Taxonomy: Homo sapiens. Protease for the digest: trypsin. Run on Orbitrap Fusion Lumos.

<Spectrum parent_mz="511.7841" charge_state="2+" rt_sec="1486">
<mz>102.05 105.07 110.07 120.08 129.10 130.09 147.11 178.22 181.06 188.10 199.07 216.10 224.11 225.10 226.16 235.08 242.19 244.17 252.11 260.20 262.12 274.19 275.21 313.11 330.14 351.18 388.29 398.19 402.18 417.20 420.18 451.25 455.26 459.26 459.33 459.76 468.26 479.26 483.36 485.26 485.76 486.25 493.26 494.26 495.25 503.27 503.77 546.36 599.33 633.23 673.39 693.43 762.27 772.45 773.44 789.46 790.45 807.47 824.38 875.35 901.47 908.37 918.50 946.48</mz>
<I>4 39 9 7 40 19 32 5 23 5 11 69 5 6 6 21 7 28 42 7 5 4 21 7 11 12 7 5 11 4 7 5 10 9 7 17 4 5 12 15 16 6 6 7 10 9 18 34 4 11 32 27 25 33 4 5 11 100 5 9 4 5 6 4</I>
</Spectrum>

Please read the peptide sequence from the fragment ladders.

For precursor m/z 511.7841 and charge 2+: neutral mass 1021.554 Da.

The y-ion series, read from the C-terminus, with a start of 19.018 (water plus a proton):
y1 147.11: +128.09 = K
y2 275.21: +128.10 = K
y3 388.29: +113.08 = L/I
y4 459.33: +71.04 = A
y5 546.36: +87.03 = S
y6 693.43: +147.07 = F
y7 807.47: +114.04 = N
Step from the final y ion to the whole peptide (MH+): 215.09 = maybe N + T, or Q + S; order not shown

b fragments, read from the N-terminus, starting with one proton (1.007):
b2 216.10: +215.09 = maybe N + T, or Q + S; order not shown
b3 330.14: +114.04 = N

Putting the steps together: <215.09>NFSALKK. This is not a full sequence. Leu and Ile weigh the same, so both are written L.

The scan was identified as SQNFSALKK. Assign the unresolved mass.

SQ weighs 215.091, for the gap of 215.09.
Its calculated mass is 1021.556 Da, and the precursor gives 1021.554.

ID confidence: 99%
Labelled peaks:
120.08: imm. F
129.10: y1-H2O
130.09: y1-NH3
147.11: y1
188.10: a2
199.07: b2-NH3
216.10: b2
242.19: internal LK
262.12: internal NF
275.21: y2
313.11: b3-NH3
330.14: b3
388.29: y3
459.26: y8-H2O^2
459.33: y4
459.76: y8-NH3^2
468.26: y8^2
503.27: parent-NH3^2
546.36: y5
693.43: y6
789.46: y7-H2O
790.45: y7-NH3
807.47: y7
918.50: y8-NH3